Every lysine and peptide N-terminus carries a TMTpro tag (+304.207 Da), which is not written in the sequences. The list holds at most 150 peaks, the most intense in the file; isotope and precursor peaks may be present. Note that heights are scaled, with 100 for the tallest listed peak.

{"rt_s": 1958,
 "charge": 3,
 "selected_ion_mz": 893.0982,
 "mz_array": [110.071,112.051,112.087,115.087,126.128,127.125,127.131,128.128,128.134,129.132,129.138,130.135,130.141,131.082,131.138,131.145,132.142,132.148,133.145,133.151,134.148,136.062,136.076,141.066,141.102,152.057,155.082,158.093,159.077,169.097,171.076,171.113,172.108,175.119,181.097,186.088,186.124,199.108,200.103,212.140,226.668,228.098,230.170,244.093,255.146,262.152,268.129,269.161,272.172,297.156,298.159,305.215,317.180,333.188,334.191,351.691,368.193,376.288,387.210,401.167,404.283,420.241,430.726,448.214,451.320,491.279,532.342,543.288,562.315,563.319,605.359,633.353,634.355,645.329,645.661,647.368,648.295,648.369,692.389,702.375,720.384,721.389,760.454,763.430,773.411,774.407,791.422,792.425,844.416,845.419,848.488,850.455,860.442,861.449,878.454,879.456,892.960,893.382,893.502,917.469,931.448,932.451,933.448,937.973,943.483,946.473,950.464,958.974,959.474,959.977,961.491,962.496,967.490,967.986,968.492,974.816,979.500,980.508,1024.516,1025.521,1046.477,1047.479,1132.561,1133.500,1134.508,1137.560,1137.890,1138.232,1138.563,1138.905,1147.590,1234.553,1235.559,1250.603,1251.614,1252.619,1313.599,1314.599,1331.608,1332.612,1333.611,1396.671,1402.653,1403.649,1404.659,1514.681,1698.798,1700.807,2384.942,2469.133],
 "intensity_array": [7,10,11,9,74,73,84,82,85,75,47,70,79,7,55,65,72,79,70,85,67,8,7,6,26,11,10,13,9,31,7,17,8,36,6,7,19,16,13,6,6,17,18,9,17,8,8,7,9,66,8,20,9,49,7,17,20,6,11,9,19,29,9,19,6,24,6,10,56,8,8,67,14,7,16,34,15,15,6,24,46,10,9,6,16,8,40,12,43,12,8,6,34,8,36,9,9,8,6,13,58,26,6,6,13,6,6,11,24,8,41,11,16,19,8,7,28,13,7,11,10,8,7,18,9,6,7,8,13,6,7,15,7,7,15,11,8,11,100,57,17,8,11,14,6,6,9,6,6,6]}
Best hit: DAAASASTPAQAPTSDSPVAEDASR
Match confidence: very strong, 99%
Mods: only the fixed ones; Elemental formula: C103[13C]7H178N30[15N]2O45; Calculated mass: 2676.2799 Da; Precursor error: -2.7 ppm; Bonds covered: 21 of 24; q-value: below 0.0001; From protein: FAD-linked sulfhydryl oxidase ALR (GFER, P55789); Protein's organism: Homo sapiens; Precursor neutral mass: 2676.273 Da; Order not fixed by the main ion series: P9-A10, P18-V19, A20-E21
Peak annotations:
* 112.087 = imm. R-NH3
* 126.128 = reporter ion
* 127.125 = reporter ion
* 127.131 = reporter ion
* 128.128 = reporter ion
* 128.134 = reporter ion
* 129.132 = reporter ion
* 129.138 = reporter ion
* 130.135 = reporter ion
* 130.141 = reporter ion
* 131.082 = internal AS-CO
* 131.138 = reporter ion
* 131.145 = reporter ion
* 132.142 = reporter ion
* 132.148 = reporter ion
* 133.145 = reporter ion
* 133.151 = reporter ion
* 134.148 = reporter ion
* 141.066 = internal AS-H2O
* 141.102 = internal PA-CO
* 158.093 = y1-NH3+
* 159.077 = internal AS
* 169.097 = internal PA
* 171.113 = internal VA
* 172.108 = internal AQ-CO
* 175.119 = y1+
* 181.097 = internal TP-H2O
* 199.108 = internal TP
* 200.103 = internal AQ
* 262.152 = y2+
* 297.156 = internal PAQ
* 298.159 = internal PAQ isotope
* 305.215 = whole tag
* 333.188 = y3+
* 334.191 = y3+ isotope
* 368.193 = internal PAQA
* 401.167 = internal PTSD
* 420.241 = b1+
* 448.214 = y4+
* 491.279 = b2+
* 562.315 = b3+
* 563.319 = b3+ isotope
* 605.359 = a4+
* 633.353 = b4+
* 634.355 = b4+ isotope
* 648.295 = y6+
* 692.389 = a5+
* 702.375 = b5-H2O+
* 720.384 = b5+
* 721.389 = b5+ isotope
* 763.430 = a6+
* 773.411 = b6-H2O+
* 791.422 = b6+
* 792.425 = b6+ isotope
* 844.416 = y8+
* 845.419 = y8+ isotope
* 850.455 = a7+
* 860.442 = b7-H2O+
* 861.449 = b7-H2O+ isotope
* 878.454 = b7+
* 879.456 = b7+ isotope
* 931.448 = y9+
* 932.451 = y9+ isotope
* 933.448 = y9+ 2nd isotope
* 961.491 = b8-H2O+
* 962.496 = b8-H2O+ isotope
* 979.500 = b8+
* 980.508 = b8+ isotope
* 1046.477 = y10+
* 1047.479 = y10+ isotope
* 1133.500 = y11+
* 1134.508 = y11+ isotope
* 1147.590 = b10+
* 1234.553 = y12+
* 1235.559 = y12+ isotope
* 1313.599 = y13-H2O+
* 1314.599 = y13-H2O+ isotope
* 1331.608 = y13+
* 1332.612 = y13+ isotope
* 1333.611 = y13+ 2nd isotope
* 1402.653 = y14+
* 1403.649 = y14+ isotope
* 1404.659 = y14+ 2nd isotope
* 1698.798 = y17+

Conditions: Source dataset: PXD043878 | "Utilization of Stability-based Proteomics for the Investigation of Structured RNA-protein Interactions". Species: Homo sapiens. The sample: strain: LNCaP; material: nuclear lysate. Proteolytic enzyme: trypsin. Instrument: Orbitrap Exploris 480; fragmentation: HCD.